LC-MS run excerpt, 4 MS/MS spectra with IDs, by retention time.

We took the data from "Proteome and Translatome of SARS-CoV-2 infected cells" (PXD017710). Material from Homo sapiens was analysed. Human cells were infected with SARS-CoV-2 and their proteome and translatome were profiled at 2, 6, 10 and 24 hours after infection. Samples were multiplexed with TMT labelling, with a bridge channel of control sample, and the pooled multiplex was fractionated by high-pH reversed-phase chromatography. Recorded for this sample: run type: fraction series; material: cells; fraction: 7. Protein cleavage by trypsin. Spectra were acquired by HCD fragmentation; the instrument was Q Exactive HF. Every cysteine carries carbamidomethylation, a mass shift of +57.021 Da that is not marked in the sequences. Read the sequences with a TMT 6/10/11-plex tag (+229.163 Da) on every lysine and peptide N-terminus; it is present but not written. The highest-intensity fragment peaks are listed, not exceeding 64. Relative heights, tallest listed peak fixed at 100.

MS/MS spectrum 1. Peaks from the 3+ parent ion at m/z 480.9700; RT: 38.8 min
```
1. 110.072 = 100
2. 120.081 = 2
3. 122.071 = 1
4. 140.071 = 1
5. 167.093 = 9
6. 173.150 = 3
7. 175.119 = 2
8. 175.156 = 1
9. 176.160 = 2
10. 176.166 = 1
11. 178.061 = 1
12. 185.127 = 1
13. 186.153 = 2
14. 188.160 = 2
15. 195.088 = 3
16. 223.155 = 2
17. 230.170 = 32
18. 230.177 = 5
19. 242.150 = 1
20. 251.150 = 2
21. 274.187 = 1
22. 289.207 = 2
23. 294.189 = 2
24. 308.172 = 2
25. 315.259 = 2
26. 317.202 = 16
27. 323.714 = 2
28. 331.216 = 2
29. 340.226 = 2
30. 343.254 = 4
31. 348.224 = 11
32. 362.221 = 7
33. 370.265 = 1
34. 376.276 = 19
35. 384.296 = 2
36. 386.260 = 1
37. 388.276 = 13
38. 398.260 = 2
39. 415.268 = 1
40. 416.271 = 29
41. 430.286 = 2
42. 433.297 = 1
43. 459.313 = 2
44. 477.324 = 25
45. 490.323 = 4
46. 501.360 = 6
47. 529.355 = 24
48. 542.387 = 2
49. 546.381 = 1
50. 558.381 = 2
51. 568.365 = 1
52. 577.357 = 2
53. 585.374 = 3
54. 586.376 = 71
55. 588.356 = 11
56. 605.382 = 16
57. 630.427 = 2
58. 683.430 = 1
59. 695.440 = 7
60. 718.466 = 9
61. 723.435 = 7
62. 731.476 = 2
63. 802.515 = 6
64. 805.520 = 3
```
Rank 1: SVIGHLQTK
Est. probability: 99%
What each peak is:
```
1. 110.072 = 100 <imm H>
2. 120.081 = 2 <n/a>
3. 122.071 = 1 <n/a>
4. 140.071 = 1 <n/a>
5. 167.093 = 9 <internal-GH-CO>
6. 173.150 = 3 <n/a>
7. 175.119 = 2 <n/a>
8. 175.156 = 1 <n/a>
9. 176.160 = 2 <n/a>
10. 176.166 = 1 <n/a>
11. 178.061 = 1 <n/a>
12. 185.127 = 1 <n/a>
13. 186.153 = 2 <n/a>
14. 188.160 = 2 <n/a>
15. 195.088 = 3 <internal-GH>
16. 223.155 = 2 <internal-HL-CO>
17. 230.170 = 32 <intact tag>
18. 230.177 = 5 <n/a>
19. 242.150 = 1 <internal-LQ>
20. 251.150 = 2 <internal-HL>
21. 274.187 = 1 <n/a>
22. 289.207 = 2 <a1>
23. 294.189 = 2 <y3-H2O^2>
24. 308.172 = 2 <internal-IGH>
25. 315.259 = 2 <n/a>
26. 317.202 = 16 <b1>
27. 323.714 = 2 <n/a>
28. 331.216 = 2 <n/a>
29. 340.226 = 2 <n/a>
30. 343.254 = 4 <n/a>
31. 348.224 = 11 <n/a>
32. 362.221 = 7 <b5^2>
33. 370.265 = 1 <n/a>
34. 376.276 = 19 <y1>
35. 384.296 = 2 <n/a>
36. 386.260 = 1 <n/a>
37. 388.276 = 13 <a2>
38. 398.260 = 2 <b2-H2O>
39. 415.268 = 1 <n/a>
40. 416.271 = 29 <b2>
41. 430.286 = 2 <n/a>
42. 433.297 = 1 <n/a>
43. 459.313 = 2 <y2-H2O>
44. 477.324 = 25 <y2>
45. 490.323 = 4 <n/a>
46. 501.360 = 6 <a3>
47. 529.355 = 24 <b3>
48. 542.387 = 2 <n/a>
49. 546.381 = 1 <n/a>
50. 558.381 = 2 <a4>
51. 568.365 = 1 <b4-H2O>
52. 577.357 = 2 <n/a>
53. 585.374 = 3 <n/a>
54. 586.376 = 71 <b4>
55. 588.356 = 11 <y3-NH3>
56. 605.382 = 16 <y3>
57. 630.427 = 2 <n/a>
58. 683.430 = 1 <n/a>
59. 695.440 = 7 <a5>
60. 718.466 = 9 <y4>
61. 723.435 = 7 <b5>
62. 731.476 = 2 <n/a>
63. 802.515 = 6 <n/a>
64. 805.520 = 3 <n/a>
```

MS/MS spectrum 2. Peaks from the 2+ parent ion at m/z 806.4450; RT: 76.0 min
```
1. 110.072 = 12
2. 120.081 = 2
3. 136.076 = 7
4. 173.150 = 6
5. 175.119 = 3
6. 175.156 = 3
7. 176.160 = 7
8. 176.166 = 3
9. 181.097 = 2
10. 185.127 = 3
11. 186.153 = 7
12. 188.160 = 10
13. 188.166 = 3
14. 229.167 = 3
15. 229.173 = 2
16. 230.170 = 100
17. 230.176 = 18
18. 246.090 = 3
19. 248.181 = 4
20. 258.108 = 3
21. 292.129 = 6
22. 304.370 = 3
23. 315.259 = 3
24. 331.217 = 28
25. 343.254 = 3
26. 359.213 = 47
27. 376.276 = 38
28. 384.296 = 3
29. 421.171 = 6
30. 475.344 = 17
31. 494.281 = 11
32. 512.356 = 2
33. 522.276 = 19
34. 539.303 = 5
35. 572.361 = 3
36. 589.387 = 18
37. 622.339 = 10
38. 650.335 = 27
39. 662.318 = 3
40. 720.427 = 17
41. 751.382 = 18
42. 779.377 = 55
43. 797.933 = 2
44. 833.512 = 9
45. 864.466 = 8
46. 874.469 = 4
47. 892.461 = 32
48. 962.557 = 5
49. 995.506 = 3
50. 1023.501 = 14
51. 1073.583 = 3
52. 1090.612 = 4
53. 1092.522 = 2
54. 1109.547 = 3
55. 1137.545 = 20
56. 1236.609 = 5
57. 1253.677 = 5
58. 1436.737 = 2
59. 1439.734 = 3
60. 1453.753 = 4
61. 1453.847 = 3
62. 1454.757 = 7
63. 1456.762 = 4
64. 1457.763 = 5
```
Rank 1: EYQELMNVK
Est. probability: 99%
What each peak is:
```
1. 110.072 = 12 <n/a>
2. 120.081 = 2 <n/a>
3. 136.076 = 7 <imm Y>
4. 173.150 = 6 <n/a>
5. 175.119 = 3 <n/a>
6. 175.156 = 3 <n/a>
7. 176.160 = 7 <n/a>
8. 176.166 = 3 <n/a>
9. 181.097 = 2 <n/a>
10. 185.127 = 3 <n/a>
11. 186.153 = 7 <n/a>
12. 188.160 = 10 <n/a>
13. 188.166 = 3 <n/a>
14. 229.167 = 3 <n/a>
15. 229.173 = 2 <n/a>
16. 230.170 = 100 <intact tag>
17. 230.176 = 18 <n/a>
18. 246.090 = 3 <internal-MN>
19. 248.181 = 4 <n/a>
20. 258.108 = 3 <internal-QE>
21. 292.129 = 6 <internal-YQ>
22. 304.370 = 3 <n/a>
23. 315.259 = 3 <n/a>
24. 331.217 = 28 <a1>
25. 343.254 = 3 <n/a>
26. 359.213 = 47 <b1>
27. 376.276 = 38 <y1>
28. 384.296 = 3 <n/a>
29. 421.171 = 6 <internal-YQE>
30. 475.344 = 17 <y2>
31. 494.281 = 11 <a2>
32. 512.356 = 2 <n/a>
33. 522.276 = 19 <b2>
34. 539.303 = 5 <n/a>
35. 572.361 = 3 <y3-NH3>
36. 589.387 = 18 <y3>
37. 622.339 = 10 <a3>
38. 650.335 = 27 <b3>
39. 662.318 = 3 <n/a>
40. 720.427 = 17 <y4>
41. 751.382 = 18 <a4>
42. 779.377 = 55 <b4>
43. 797.933 = 2 <prec-NH3^2>
44. 833.512 = 9 <y5>
45. 864.466 = 8 <a5>
46. 874.469 = 4 <n/a>
47. 892.461 = 32 <b5>
48. 962.557 = 5 <y6>
49. 995.506 = 3 <a6>
50. 1023.501 = 14 <b6>
51. 1073.583 = 3 <y7-NH3>
52. 1090.612 = 4 <y7>
53. 1092.522 = 2 <n/a>
54. 1109.547 = 3 <a7>
55. 1137.545 = 20 <b7>
56. 1236.609 = 5 <b8>
57. 1253.677 = 5 <y8>
58. 1436.737 = 2 <n/a>
59. 1439.734 = 3 <n/a>
60. 1453.753 = 4 <n/a>
61. 1453.847 = 3 <n/a>
62. 1454.757 = 7 <n/a>
63. 1456.762 = 4 <n/a>
64. 1457.763 = 5 <n/a>
```

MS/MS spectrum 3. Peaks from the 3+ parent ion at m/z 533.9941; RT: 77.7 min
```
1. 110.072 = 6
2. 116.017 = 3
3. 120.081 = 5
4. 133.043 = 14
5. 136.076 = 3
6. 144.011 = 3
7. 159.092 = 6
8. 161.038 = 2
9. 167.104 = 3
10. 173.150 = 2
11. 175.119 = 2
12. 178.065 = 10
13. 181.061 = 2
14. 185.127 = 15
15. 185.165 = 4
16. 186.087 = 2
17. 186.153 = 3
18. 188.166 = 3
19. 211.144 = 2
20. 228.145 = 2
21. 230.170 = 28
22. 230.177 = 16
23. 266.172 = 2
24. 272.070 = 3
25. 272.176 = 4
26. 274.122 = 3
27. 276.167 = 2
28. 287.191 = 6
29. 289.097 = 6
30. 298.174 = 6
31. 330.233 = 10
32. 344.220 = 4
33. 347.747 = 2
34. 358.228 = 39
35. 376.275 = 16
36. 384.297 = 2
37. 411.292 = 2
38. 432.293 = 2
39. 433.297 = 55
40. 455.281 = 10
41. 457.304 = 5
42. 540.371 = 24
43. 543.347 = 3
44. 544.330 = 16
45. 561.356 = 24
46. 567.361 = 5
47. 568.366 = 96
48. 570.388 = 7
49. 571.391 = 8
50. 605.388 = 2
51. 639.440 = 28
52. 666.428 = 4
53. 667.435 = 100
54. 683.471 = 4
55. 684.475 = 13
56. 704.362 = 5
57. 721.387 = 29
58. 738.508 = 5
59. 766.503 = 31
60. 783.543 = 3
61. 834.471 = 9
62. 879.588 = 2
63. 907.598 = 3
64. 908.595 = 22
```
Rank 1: GAPLVVICQGK
Est. probability: 99%
What each peak is:
```
1. 110.072 = 6 <n/a>
2. 116.017 = 3 <n/a>
3. 120.081 = 5 <n/a>
4. 133.043 = 14 <imm C(cam)>
5. 136.076 = 3 <n/a>
6. 144.011 = 3 <n/a>
7. 159.092 = 6 <n/a>
8. 161.038 = 2 <n/a>
9. 167.104 = 3 <n/a>
10. 173.150 = 2 <n/a>
11. 175.119 = 2 <n/a>
12. 178.065 = 10 <n/a>
13. 181.061 = 2 <n/a>
14. 185.127 = 15 <n/a>
15. 185.165 = 4 <n/a>
16. 186.087 = 2 <internal-QG>
17. 186.153 = 3 <n/a>
18. 188.166 = 3 <n/a>
19. 211.144 = 2 <internal-PL>
20. 228.145 = 2 <n/a>
21. 230.170 = 28 <intact tag>
22. 230.177 = 16 <n/a>
23. 266.172 = 2 <n/a>
24. 272.070 = 3 <n/a>
25. 272.176 = 4 <n/a>
26. 274.122 = 3 <internal-IC>
27. 276.167 = 2 <n/a>
28. 287.191 = 6 <b1>
29. 289.097 = 6 <internal-CQ>
30. 298.174 = 6 <n/a>
31. 330.233 = 10 <a2>
32. 344.220 = 4 <n/a>
33. 347.747 = 2 <n/a>
34. 358.228 = 39 <b2>
35. 376.275 = 16 <y1>
36. 384.297 = 2 <n/a>
37. 411.292 = 2 <n/a>
38. 432.293 = 2 <n/a>
39. 433.297 = 55 <y2>
40. 455.281 = 10 <b3>
41. 457.304 = 5 <n/a>
42. 540.371 = 24 <a4>
43. 543.347 = 3 <y3-H2O>
44. 544.330 = 16 <y3-NH3>
45. 561.356 = 24 <y3>
46. 567.361 = 5 <n/a>
47. 568.366 = 96 <b4>
48. 570.388 = 7 <n/a>
49. 571.391 = 8 <n/a>
50. 605.388 = 2 <n/a>
51. 639.440 = 28 <a5>
52. 666.428 = 4 <n/a>
53. 667.435 = 100 <b5>
54. 683.471 = 4 <n/a>
55. 684.475 = 13 <n/a>
56. 704.362 = 5 <y4-NH3>
57. 721.387 = 29 <y4>
58. 738.508 = 5 <a6>
59. 766.503 = 31 <b6>
60. 783.543 = 3 <n/a>
61. 834.471 = 9 <y5>
62. 879.588 = 2 <b7>
63. 907.598 = 3 <n/a>
64. 908.595 = 22 <n/a>
```

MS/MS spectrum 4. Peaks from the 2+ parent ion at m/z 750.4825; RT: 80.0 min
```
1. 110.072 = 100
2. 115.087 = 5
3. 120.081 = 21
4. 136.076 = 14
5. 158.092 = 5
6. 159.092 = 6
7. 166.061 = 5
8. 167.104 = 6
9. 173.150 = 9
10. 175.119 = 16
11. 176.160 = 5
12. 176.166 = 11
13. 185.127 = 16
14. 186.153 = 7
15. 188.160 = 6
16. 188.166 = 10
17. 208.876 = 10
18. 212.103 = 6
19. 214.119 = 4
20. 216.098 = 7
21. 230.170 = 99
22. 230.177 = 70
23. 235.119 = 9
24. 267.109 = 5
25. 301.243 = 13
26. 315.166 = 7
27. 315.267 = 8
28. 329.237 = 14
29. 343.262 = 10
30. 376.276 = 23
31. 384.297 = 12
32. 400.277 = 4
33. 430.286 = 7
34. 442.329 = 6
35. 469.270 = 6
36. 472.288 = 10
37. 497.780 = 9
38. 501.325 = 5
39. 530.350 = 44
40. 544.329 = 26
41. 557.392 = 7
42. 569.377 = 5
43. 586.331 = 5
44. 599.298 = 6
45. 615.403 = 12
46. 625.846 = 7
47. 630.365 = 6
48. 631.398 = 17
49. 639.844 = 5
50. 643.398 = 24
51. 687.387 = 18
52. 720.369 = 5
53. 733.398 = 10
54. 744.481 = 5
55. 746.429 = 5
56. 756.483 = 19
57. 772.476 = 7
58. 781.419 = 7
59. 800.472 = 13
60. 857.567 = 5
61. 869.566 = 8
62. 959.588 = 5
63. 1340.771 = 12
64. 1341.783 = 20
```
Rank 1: VTNVLITPGK
Est. probability: 99%
What each peak is:
```
1. 110.072 = 100 <n/a>
2. 115.087 = 5 <n/a>
3. 120.081 = 21 <n/a>
4. 136.076 = 14 <n/a>
5. 158.092 = 5 <n/a>
6. 159.092 = 6 <n/a>
7. 166.061 = 5 <n/a>
8. 167.104 = 6 <n/a>
9. 173.150 = 9 <n/a>
10. 175.119 = 16 <n/a>
11. 176.160 = 5 <n/a>
12. 176.166 = 11 <n/a>
13. 185.127 = 16 <n/a>
14. 186.153 = 7 <n/a>
15. 188.160 = 6 <n/a>
16. 188.166 = 10 <n/a>
17. 208.876 = 10 <n/a>
18. 212.103 = 6 <n/a>
19. 214.119 = 4 <n/a>
20. 216.098 = 7 <n/a>
21. 230.170 = 99 <intact tag>
22. 230.177 = 70 <n/a>
23. 235.119 = 9 <n/a>
24. 267.109 = 5 <n/a>
25. 301.243 = 13 <a1>
26. 315.166 = 7 <internal-TNV>
27. 315.267 = 8 <n/a>
28. 329.237 = 14 <b1>
29. 343.262 = 10 <n/a>
30. 376.276 = 23 <y1>
31. 384.297 = 12 <n/a>
32. 400.277 = 4 <n/a>
33. 430.286 = 7 <b2>
34. 442.329 = 6 <n/a>
35. 469.270 = 6 <n/a>
36. 472.288 = 10 <n/a>
37. 497.780 = 9 <n/a>
38. 501.325 = 5 <n/a>
39. 530.350 = 44 <y3>
40. 544.329 = 26 <b3>
41. 557.392 = 7 <n/a>
42. 569.377 = 5 <n/a>
43. 586.331 = 5 <n/a>
44. 599.298 = 6 <n/a>
45. 615.403 = 12 <a4>
46. 625.846 = 7 <n/a>
47. 630.365 = 6 <n/a>
48. 631.398 = 17 <y4>
49. 639.844 = 5 <n/a>
50. 643.398 = 24 <b4>
51. 687.387 = 18 <n/a>
52. 720.369 = 5 <n/a>
53. 733.398 = 10 <n/a>
54. 744.481 = 5 <y5>
55. 746.429 = 5 <n/a>
56. 756.483 = 19 <b5>
57. 772.476 = 7 <n/a>
58. 781.419 = 7 <n/a>
59. 800.472 = 13 <n/a>
60. 857.567 = 5 <y6>
61. 869.566 = 8 <b6>
62. 959.588 = 5 <n/a>
63. 1340.771 = 12 <n/a>
64. 1341.783 = 20 <n/a>
```